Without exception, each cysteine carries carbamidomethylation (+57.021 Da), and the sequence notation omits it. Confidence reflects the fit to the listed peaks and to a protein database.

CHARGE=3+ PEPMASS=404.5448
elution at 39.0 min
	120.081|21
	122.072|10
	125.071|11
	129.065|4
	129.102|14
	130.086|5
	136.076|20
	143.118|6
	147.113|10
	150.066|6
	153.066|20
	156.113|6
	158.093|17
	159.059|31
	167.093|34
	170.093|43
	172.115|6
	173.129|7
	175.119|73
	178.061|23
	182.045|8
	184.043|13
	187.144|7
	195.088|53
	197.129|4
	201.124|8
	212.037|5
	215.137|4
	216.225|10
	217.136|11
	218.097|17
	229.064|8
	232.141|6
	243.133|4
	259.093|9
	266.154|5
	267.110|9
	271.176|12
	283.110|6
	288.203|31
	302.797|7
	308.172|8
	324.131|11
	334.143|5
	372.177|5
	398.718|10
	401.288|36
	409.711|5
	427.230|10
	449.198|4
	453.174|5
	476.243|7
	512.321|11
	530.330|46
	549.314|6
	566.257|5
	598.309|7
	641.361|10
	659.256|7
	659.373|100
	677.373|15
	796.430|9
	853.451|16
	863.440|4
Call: NMIGHEELLR
Assignment confidence: 0.99
Formula: C51H86N16O16S; Theoretical neutral mass: 1210.6128 Da; Mass error: -0.2 ppm; Explained intensity: 58%; From protein: D-3-phosphoglycerate dehydrogenase (serA, B4F0P9); Taxon: Proteus mirabilis
Fragment ions:
- 659.373: y5
- 175.119: y1
- 195.088: internal-GH
- 530.330: y4
- 401.288: y3
- 167.093: internal-GH-CO
- 288.203: y2
- 218.097: a2
- 158.093: y1-NH3
- 853.451: y7
- 271.176: y2-NH3
- 324.131: internal-GHE
- 512.321: y4-H2O
- 398.718: y6++
- 641.361: y5-H2O
- 427.230: y7++
- 796.430: y6
- 259.093: internal-EE
- 267.110: internal-HE
- 308.172: internal-IGH
- 229.064: b2-NH3
- 453.174: internal-GHEE
- 372.177: internal-EEL
- 215.137: internal-EL-CO
- 243.133: internal-EL

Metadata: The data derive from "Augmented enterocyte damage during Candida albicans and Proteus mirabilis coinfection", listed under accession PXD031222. The study covers Candida albicans and Proteus mirabilis HI4320. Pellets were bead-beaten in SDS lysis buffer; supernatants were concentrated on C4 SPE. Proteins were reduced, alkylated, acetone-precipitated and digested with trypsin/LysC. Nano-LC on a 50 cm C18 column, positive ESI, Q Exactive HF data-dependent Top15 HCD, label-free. Sample conditions: strain: HI4320; medium: KBM cell culture medium; treatment: none (unconditioned medium); time: 5 h. The digest was prepared with trypsin. The instrument in this experiment was Q Exactive HF.